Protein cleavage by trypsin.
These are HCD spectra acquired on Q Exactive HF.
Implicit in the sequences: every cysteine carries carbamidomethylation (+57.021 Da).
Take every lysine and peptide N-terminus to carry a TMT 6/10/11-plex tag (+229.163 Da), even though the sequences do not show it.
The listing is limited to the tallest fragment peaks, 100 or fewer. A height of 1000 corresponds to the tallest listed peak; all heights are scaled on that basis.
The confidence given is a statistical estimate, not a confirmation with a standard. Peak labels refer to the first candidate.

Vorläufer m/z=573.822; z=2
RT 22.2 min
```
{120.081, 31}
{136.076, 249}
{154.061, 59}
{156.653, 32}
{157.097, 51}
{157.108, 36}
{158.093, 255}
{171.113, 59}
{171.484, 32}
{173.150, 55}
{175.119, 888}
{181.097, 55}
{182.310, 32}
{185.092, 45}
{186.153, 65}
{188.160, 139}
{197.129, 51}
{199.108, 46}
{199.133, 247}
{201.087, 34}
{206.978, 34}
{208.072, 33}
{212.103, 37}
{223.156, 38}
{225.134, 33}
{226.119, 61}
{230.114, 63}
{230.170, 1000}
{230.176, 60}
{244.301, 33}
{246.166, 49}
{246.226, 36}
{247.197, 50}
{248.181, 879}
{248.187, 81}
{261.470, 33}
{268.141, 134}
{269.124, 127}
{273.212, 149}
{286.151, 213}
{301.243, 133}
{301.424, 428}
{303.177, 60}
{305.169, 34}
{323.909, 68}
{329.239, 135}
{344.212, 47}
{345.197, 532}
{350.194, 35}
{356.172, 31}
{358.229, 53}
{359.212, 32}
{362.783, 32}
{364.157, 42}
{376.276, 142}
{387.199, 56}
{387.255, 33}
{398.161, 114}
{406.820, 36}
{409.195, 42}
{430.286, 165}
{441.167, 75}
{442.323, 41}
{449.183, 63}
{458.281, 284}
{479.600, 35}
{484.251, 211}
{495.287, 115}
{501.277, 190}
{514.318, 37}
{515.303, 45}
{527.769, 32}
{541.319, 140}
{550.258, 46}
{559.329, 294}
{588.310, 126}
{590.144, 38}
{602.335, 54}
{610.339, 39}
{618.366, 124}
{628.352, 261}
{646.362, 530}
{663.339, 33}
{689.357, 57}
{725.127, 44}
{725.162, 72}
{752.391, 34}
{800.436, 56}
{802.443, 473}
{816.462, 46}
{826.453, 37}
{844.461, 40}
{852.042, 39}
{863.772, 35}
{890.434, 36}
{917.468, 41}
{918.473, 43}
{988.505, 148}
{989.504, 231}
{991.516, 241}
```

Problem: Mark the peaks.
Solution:
y1 +R 175.119
y2 +Q 303.177
y4 +PT 501.277
y5 +S 588.310
y6 +T 689.357
y7 +L 802.443
b1 +D 345.197
b2 +L 458.281
b3 +T 559.329
b4 +S 646.362
b6 +PT 844.461
y1-H2O 157.108
y1-NH3 158.093
y2-NH3 286.151
y3-NH3 387.199
y4-NH3 484.251
b3-H2O 541.319
b4-H2O 628.352
b6-H2O 826.453
a2 430.286
a4 618.366
a6 816.462
tag ion 230.170

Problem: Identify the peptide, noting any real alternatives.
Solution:
#1 DLTSPTQR - 99%

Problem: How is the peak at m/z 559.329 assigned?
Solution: The ion observed at m/z 559.329 is b3. It represents the first 3 residues (DLT), charge 1+.